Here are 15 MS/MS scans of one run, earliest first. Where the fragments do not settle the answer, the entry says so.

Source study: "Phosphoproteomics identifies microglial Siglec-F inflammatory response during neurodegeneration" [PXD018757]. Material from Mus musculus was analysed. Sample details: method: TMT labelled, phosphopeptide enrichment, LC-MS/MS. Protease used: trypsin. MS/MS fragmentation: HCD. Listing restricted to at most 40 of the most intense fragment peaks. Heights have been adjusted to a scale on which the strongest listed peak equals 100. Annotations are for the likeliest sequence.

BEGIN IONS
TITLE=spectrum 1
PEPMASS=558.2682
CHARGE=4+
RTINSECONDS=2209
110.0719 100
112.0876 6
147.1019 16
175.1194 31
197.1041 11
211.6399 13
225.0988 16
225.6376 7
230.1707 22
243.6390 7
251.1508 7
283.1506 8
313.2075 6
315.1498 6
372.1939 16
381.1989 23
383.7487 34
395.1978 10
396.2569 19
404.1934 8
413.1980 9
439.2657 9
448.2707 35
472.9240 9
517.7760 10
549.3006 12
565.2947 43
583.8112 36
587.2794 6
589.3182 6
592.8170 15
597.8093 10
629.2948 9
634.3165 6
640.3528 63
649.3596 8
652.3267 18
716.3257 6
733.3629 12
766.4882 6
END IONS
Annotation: 110.07 [Imm-H], 112.09 [Imm-R-NH3], 175.12 [y1], 197.10 [int(SH-CO)], 225.10 [int(SH)], 230.17 [cleaved tag], 251.15 [int(HL)], 315.15 [b3++], 383.75 [y4++], 439.27 [y5-H2O++], 448.27 [y5++], 549.30 [y7++], 565.29 [b3-CH4SO], 583.81 [y8-H3PO4++], 629.29 [b3], 640.35 [y9-H3PO4++], 652.33 [b4-CH4SO], 716.33 [b4], 766.49 [y4]
Suggested sequence: [TMT6plex]-M[Oxidation]HDSHLS[Phospho]SDEPK[TMT6plex]HR
Est. probability: 70%
Alternative assignments: [TMT6plex]-M[Oxidation]HDS[Phospho]HLSSDEPK[TMT6plex]HR (20%); [TMT6plex]-M[Oxidation]HDSHLSS[Phospho]DEPK[TMT6plex]HR (10%)
These differ only in where the modification sits.

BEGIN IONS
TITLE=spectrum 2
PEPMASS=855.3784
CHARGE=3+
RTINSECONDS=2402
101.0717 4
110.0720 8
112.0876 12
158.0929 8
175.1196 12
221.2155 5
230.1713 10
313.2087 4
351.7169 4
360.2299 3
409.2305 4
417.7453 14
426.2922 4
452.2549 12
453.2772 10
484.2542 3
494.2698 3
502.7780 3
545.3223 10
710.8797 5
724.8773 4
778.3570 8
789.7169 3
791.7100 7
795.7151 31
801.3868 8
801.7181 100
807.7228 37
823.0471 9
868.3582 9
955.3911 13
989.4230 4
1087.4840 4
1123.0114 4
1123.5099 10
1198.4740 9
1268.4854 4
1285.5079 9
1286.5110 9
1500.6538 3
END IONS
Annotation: 101.07 [Imm-Q], 110.07 [Imm-H], 112.09 [Imm-R-NH3], 158.09 [y1-NH3], 175.12 [y1], 230.17 [cleaved tag], 426.29 [b2-CH4SO], 484.25 [b6-H3PO4++], 868.36 [y8], 955.39 [y9], 1198.47 [y11], 1268.49 [y12-NH3], 1285.51 [y12], 1286.51 [y12 isotope]
Suggested sequence: [TMT6plex]-M[Oxidation]LHRDS[Phospho]TISNESSQSC[Carbamidomethyl]SSGR
Est. probability: 85%

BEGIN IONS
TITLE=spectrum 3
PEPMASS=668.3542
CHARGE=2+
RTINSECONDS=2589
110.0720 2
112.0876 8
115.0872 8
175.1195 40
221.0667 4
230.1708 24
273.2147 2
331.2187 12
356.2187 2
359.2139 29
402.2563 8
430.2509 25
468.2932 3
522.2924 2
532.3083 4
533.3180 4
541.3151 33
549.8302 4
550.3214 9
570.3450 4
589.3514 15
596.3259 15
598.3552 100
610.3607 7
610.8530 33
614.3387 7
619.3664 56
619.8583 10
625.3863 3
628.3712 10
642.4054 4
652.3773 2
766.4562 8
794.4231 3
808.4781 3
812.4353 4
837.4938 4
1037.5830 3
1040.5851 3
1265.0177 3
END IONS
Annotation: 112.09 [Imm-R-NH3], 175.12 [y1], 230.17 [cleaved tag], 331.22 [y2], 356.22 [y6-H3PO4++], 359.21 [b1], 402.26 [a2], 430.25 [b2], 468.29 [int(PTLR)], 532.31 [b8-H3PO4++], 596.33 [b4-H3PO4], 619.37 [precursor-H3PO4++], 642.41 [y5], 794.42 [b6-H3PO4], 808.48 [y7-H3PO4]
Suggested sequence: [TMT6plex]-EAPS[Phospho]PTLRR
Est. probability: 95%

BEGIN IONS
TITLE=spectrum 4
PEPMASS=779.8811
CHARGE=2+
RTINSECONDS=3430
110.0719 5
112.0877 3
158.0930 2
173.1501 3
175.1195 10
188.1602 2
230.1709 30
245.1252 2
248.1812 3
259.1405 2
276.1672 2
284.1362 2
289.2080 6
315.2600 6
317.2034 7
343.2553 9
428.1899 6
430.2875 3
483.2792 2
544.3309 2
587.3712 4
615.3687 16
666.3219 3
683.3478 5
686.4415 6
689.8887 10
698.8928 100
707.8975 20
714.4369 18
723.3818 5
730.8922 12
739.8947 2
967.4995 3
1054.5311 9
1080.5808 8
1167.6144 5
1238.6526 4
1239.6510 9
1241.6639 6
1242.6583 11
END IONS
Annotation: 112.09 [Imm-R-NH3], 158.09 [y1-NH3], 175.12 [y1], 230.17 [cleaved tag], 259.14 [y2-NH3], 276.17 [y2], 315.26 [a1], 343.26 [b1], 430.29 [b2], 544.33 [b4], 587.37 [a5], 615.37 [b5], 686.44 [a6], 714.44 [b6], 730.89 [precursor-H3PO4++]
Suggested sequence: [TMT6plex]-LSGGAVPS[Phospho]ASM[Oxidation]TR
Est. probability: 60%
Alternative assignments: [TMT6plex]-LSGGAVPSAS[Phospho]M[Oxidation]TR (35%)
These differ only in where the modification sits.

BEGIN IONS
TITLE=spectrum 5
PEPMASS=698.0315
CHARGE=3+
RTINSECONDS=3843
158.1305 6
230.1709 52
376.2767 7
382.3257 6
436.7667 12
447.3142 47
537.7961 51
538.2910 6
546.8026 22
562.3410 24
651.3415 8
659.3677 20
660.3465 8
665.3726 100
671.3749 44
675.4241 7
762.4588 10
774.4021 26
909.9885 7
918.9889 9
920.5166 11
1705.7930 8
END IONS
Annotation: 230.17 [cleaved tag], 376.28 [y1], 436.77 [b4-H3PO4++], 447.31 [y2], 537.80 [b6-H3PO4++], 562.34 [y3], 660.35 [b9-H3PO4++], 665.37 [precursor-H3PO4+++], 675.42 [y4], 762.46 [y5], 774.40 [b11-H3PO4++]
Suggested sequence: [TMT6plex]-S[Phospho]K[TMT6plex]SESDASSLDAK[TMT6plex]
Est. probability: 60%
Alternative assignments: [TMT6plex]-SK[TMT6plex]S[Phospho]ESDASSLDAK[TMT6plex] (35%)
These differ only in where the modification sits.

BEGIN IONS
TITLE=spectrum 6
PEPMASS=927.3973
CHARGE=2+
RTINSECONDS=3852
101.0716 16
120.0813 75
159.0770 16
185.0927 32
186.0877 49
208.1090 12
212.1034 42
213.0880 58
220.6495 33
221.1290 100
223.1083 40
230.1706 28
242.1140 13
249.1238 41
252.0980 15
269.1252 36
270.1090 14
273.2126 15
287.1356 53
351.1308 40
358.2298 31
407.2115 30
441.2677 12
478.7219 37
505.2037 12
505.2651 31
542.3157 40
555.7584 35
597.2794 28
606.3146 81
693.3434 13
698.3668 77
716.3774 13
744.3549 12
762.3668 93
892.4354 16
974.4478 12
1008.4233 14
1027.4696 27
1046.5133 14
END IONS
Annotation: 101.07 [Imm-Q], 120.08 [Imm-F], 223.11 [y2], 230.17 [cleaved tag], 269.13 [int(TGQ-H2O)], 273.21 [a1], 287.14 [int(TGQ)], 358.23 [b2], 441.27 [b3-CH4SO], 505.27 [b3], 542.32 [b4-CH4SO], 606.31 [b4], 693.34 [b5], 762.37 [b6-H3PO4], 974.45 [b8-H3PO4], 1008.42 [b8-CH4SO]
Suggested sequence: [TMT6plex]-AGM[Oxidation]TSS[Phospho]PDATTGQTFG
Est. probability: 85%

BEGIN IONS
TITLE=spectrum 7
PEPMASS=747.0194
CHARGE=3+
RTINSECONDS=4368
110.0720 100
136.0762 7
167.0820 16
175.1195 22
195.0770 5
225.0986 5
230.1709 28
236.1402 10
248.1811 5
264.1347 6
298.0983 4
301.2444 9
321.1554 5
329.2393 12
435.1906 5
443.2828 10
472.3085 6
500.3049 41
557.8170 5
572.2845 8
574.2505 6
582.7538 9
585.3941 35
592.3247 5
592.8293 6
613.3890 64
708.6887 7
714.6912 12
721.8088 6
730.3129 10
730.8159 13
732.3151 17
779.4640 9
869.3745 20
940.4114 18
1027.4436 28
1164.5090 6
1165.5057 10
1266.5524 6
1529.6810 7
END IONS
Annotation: 110.07 [Imm-H], 136.08 [Imm-Y], 175.12 [y1], 225.10 [int(HS)], 230.17 [cleaved tag], 298.10 [int(HC[Carbamidomethyl])], 301.24 [a1], 321.16 [y2-NH3], 329.24 [b1], 435.19 [y6++], 443.28 [b2], 472.31 [a3], 500.30 [b3], 557.82 [b9-H3PO4++], 572.28 [y4], 582.75 [y9++], 585.39 [a4], 613.39 [b4], 732.32 [y5], 779.46 [b6-H3PO4], 869.37 [y6], 940.41 [y7], 1027.44 [y8], 1164.51 [y9]
Suggested sequence: [TMT6plex]-VNGLPS[Phospho]PTHSAHC[Carbamidomethyl]SFYR
Est. probability: 75%
Alternative assignments: [TMT6plex]-VNGLPSPT[Phospho]HSAHC[Carbamidomethyl]SFYR (20%)
These differ only in where the modification sits.

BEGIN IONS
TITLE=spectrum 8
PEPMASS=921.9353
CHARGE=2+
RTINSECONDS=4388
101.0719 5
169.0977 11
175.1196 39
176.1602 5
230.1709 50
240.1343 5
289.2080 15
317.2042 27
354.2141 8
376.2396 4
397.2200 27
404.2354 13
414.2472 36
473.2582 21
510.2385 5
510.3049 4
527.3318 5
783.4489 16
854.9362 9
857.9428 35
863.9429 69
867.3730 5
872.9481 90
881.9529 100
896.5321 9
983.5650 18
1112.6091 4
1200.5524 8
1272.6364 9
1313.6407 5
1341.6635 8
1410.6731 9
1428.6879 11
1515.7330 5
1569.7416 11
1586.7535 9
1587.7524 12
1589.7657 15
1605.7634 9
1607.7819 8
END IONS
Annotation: 101.07 [Imm-Q], 169.10 [int(PA)], 175.12 [y1], 230.17 [cleaved tag], 240.13 [int(PAA)], 289.21 [a1], 317.20 [b1], 376.24 [a2], 397.22 [y4-NH3], 404.24 [b2], 414.25 [y4], 473.26 [b3-H3PO4], 510.30 [y5-NH3], 527.33 [y5], 783.45 [y8], 872.95 [precursor-H3PO4++], 896.53 [y9], 983.57 [y10], 1112.61 [y11], 1272.64 [y12], 1341.66 [y13-H3PO4]
Suggested sequence: [TMT6plex]-SSS[Phospho]C[Carbamidomethyl]ESLGAQLPAAR
Est. probability: 99%

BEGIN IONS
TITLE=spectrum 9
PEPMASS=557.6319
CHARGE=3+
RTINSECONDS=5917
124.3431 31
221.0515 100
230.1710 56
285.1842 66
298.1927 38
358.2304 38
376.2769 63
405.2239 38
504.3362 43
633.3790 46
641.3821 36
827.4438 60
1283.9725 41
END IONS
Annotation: 230.17 [cleaved tag], 358.23 [b1], 376.28 [y1], 504.34 [y2], 633.38 [y3], 641.38 [b4-H3PO4], 827.44 [b6-H3PO4]
Suggested sequence: [TMT6plex]-QTS[Phospho]LADLEQK[TMT6plex]
Est. probability: 70%
Alternative assignments: [TMT6plex]-QT[Phospho]SLADLEQK[TMT6plex] (30%)
These differ only in where the modification sits.

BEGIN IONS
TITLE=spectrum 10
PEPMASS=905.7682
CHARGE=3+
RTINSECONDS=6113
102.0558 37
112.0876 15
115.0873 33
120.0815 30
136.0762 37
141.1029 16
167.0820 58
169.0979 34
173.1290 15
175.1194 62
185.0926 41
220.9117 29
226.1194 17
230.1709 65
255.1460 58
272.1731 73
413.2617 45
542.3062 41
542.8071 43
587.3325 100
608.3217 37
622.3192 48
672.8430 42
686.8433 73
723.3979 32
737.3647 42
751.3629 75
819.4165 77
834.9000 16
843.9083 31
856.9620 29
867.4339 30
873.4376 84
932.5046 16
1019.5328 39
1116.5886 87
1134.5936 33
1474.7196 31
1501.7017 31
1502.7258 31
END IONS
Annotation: 102.06 [Imm-E], 112.09 [Imm-R-NH3], 120.08 [Imm-F], 136.08 [Imm-Y], 141.10 [int(PA-CO)], 167.08 [int(PS-H2O)], 169.10 [int(PA)], 175.12 [y1], 185.09 [int(PS)], 226.12 [int(PQ)], 230.17 [cleaved tag], 255.15 [y2-NH3], 272.17 [y2], 542.31 [b7++], 542.81 [b7++ isotope], 587.33 [y5], 622.32 [b8++], 686.84 [b9++], 723.40 [b4-NH3], 751.36 [b10++], 819.42 [y7-H3PO4], 834.90 [b12-NH3++], 932.50 [y8-H3PO4], 1019.53 [y9-H3PO4], 1116.59 [y10-H3PO4]
Suggested sequence: [TMT6plex]-ERPQLTEC[Carbamidomethyl]EEPSIYS[Phospho]PAFPR
Est. probability: 99%

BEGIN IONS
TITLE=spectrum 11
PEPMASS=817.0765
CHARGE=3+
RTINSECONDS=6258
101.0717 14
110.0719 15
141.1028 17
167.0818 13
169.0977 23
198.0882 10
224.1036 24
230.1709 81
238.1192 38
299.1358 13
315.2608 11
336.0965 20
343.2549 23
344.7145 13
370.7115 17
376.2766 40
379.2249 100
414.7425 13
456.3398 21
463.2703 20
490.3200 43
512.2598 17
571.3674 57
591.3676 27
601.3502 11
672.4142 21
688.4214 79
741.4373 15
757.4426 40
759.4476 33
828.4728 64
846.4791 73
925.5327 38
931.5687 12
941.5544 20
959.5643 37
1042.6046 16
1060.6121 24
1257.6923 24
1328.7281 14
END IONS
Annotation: 101.07 [Imm-Q], 141.10 [int(AP-CO)], 169.10 [int(AP)], 230.17 [cleaved tag], 315.26 [a1], 336.10 [int(S[Phospho]AP)], 343.25 [b1], 344.71 [y4++], 376.28 [y1], 379.22 [y5-H3PO4++], 414.74 [y6-H3PO4++], 456.34 [b2], 463.27 [y7-H3PO4++], 490.32 [y2], 512.26 [y7++], 571.37 [b3], 591.37 [y3], 672.41 [b4], 688.42 [y4], 741.44 [b5-H2O], 757.44 [y5-H3PO4], 759.45 [b5], 828.47 [b6-H2O], 846.48 [b6], 925.53 [y7-H3PO4], 931.57 [a7], 941.55 [b7-H2O], 959.56 [b7], 1042.60 [b8-H2O], 1060.61 [b8], 1257.69 [b10-H3PO4], 1328.73 [b11-H3PO4]
Suggested sequence: [TMT6plex]-ILDTSSLTQS[Phospho]APAS[Phospho]PTNK[TMT6plex]
Est. probability: 98%

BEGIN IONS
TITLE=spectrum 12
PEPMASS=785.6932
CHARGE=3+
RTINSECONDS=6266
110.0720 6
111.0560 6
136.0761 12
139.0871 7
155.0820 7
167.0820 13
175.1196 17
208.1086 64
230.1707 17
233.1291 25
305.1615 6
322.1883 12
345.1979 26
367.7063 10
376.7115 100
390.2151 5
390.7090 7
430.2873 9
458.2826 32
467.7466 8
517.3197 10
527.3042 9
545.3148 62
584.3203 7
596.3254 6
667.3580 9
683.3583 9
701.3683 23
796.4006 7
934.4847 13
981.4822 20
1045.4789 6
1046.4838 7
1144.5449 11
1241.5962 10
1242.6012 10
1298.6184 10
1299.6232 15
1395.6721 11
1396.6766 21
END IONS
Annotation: 136.08 [Imm-Y], 175.12 [y1], 230.17 [cleaved tag], 305.16 [y2-NH3], 322.19 [y2], 345.20 [b1], 430.29 [a2], 458.28 [b2], 517.32 [a3], 527.30 [b3-H2O], 545.31 [b3], 584.32 [y4], 667.36 [y5-CH4SO], 701.37 [b5-H3PO4], 796.40 [y6-CH4SO], 981.48 [y8-CH4SO], 1045.48 [y8], 1046.48 [y8 isotope], 1144.54 [y9-CH4SO], 1241.60 [y10-CH4SO], 1242.60 [y10-CH4SO isotope], 1298.62 [y11-CH4SO], 1299.62 [y11-CH4SO isotope], 1395.67 [y12-CH4SO]
Suggested sequence: [TMT6plex]-DLSSS[Phospho]PPGPYGQEM[Oxidation]YVFR
Est. probability: 65%
Alternative assignments: [TMT6plex]-DLSS[Phospho]SPPGPYGQEM[Oxidation]YVFR (15%); [TMT6plex]-DLSSSPPGPY[Phospho]GQEM[Oxidation]YVFR (5%)
These differ only in where the modification sits.

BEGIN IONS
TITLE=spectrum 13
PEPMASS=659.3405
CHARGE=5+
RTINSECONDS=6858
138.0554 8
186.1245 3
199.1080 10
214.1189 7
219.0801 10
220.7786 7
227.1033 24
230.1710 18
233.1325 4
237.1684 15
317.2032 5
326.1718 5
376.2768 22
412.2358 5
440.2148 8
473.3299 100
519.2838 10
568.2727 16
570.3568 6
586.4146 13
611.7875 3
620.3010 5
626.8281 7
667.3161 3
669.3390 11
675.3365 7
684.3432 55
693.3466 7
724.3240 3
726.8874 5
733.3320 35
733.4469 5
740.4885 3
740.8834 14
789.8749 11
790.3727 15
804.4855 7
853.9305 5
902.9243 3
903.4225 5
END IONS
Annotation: 186.12 [int(VN-CO)], 199.11 [int(PE-CO)], 214.12 [int(VN)], 219.08 [int(AM[Oxidation])], 227.10 [int(PE)], 230.17 [cleaved tag], 237.17 [y2++], 317.20 [b1], 326.17 [int(DLP)], 376.28 [y1], 412.24 [b6-H3PO4++], 440.21 [int(PEVN)], 473.33 [y2], 519.28 [b8-H3PO4++], 568.27 [b8++], 570.36 [b3], 586.41 [y3], 611.79 [b9++], 626.83 [b10-H3PO4++], 684.34 [b11-H3PO4++], 724.32 [b11-H2O++], 733.33 [b11++], 733.45 [y4], 740.49 [y5-CH4SO], 740.88 [b12-H3PO4++], 789.87 [b12++], 790.37 [b12++ isotope], 804.49 [y5], 853.93 [b14-H3PO4++], 902.92 [b14++], 903.42 [b14++ isotope]
Suggested sequence: [TMT6plex]-SPRPSS[Phospho]VDSQDLPEVNVGDTVAM[Oxidation]LPK[TMT6plex]
Est. probability: 55%
Alternative assignments: [TMT6plex]-SPRPS[Phospho]SVDSQDLPEVNVGDTVAM[Oxidation]LPK[TMT6plex] (45%)
These differ only in where the modification sits.

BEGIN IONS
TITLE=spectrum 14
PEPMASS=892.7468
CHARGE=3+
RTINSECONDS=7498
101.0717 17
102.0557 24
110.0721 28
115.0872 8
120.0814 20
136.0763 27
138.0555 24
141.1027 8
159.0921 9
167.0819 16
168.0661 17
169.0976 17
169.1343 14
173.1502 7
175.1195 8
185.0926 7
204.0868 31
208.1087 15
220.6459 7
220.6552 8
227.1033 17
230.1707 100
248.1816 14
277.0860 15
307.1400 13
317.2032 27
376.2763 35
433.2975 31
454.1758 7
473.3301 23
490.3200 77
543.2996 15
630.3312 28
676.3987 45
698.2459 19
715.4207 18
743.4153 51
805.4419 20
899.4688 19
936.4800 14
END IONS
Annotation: 102.06 [Imm-E], 141.10 [int(PA-CO)], 159.09 [Imm-W], 169.10 [int(PA)], 227.10 [int(PE)], 230.17 [cleaved tag], 277.09 [int(M[Oxidation]E)], 317.20 [b1], 376.28 [y1], 433.30 [y2], 490.32 [y3], 543.30 [b3], 630.33 [b4], 676.40 [y4], 715.42 [a5], 743.42 [b5], 805.44 [y5], 899.47 [b7-H3PO4], 936.48 [y6]
Suggested sequence: [TMT6plex]-SPESLSS[Phospho]PAM[Oxidation]EDLAMEWGGK[TMT6plex]
Est. probability: 70%
Alternative assignments: [TMT6plex]-SPESLS[Phospho]SPAM[Oxidation]EDLAMEWGGK[TMT6plex] (15%)
These differ only in where the modification sits.

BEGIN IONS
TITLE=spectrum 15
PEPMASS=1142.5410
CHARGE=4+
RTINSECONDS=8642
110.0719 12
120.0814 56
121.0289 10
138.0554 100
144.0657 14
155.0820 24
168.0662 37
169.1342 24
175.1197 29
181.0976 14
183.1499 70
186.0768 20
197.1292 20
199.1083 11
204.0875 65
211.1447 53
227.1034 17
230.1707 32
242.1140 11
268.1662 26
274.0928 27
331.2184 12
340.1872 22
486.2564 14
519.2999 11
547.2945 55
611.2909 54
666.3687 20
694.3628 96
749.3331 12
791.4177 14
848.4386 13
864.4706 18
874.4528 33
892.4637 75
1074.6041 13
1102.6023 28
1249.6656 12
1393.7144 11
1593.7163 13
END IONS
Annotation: 110.07 [Imm-H], 120.08 [Imm-F], 155.08 [int(GP)], 169.13 [int(PV-CO)], 175.12 [y1], 181.10 [int(PT-H2O)], 183.15 [int(PL-CO)], 197.13 [int(PV)], 199.11 [int(PT)], 211.14 [int(PL)], 227.10 [int(EP)], 230.17 [cleaved tag], 242.11 [int(SGP)], 268.17 [int(GPL)], 331.22 [b1], 340.19 [int(PLE)], 519.30 [a3], 547.29 [b3], 611.29 [y5], 666.37 [a4], 694.36 [b4], 791.42 [b5], 864.47 [a6], 874.45 [b6-H2O], 892.46 [b6], 1074.60 [a8], 1102.60 [b8], 1249.67 [b9], 1393.71 [b11], 1593.72 [y14-H3PO4]
Suggested sequence: [TMT6plex]-TSEFPTPLFSGPLEPVAC[Carbamidomethyl]GSVISEGSPLTEQEESS[Phospho]PSHDR
Est. probability: 70%
Alternative assignments: [TMT6plex]-TSEFPTPLFSGPLEPVAC[Carbamidomethyl]GSVISEGSPLTEQEES[Phospho]SPSHDR (15%)
These differ only in where the modification sits.